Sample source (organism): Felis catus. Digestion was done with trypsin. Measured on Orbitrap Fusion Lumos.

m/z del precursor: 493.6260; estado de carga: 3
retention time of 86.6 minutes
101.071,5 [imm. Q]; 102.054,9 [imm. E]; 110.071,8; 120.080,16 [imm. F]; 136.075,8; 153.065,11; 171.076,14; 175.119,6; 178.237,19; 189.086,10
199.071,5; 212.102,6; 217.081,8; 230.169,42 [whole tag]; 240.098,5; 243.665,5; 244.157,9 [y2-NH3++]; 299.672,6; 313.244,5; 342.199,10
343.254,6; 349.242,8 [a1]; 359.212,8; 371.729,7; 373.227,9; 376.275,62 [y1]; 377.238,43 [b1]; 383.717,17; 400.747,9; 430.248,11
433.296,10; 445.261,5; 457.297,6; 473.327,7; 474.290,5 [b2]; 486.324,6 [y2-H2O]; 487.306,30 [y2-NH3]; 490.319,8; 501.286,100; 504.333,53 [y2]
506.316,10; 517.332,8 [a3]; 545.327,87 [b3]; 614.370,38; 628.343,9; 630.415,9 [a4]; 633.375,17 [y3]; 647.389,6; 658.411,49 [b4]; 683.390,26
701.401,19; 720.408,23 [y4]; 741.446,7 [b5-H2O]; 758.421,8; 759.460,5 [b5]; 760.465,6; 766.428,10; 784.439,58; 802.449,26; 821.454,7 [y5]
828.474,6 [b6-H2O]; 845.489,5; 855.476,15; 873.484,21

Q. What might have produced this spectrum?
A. (+229.16)-FPALTSEQK(+229.16)
How sure: secure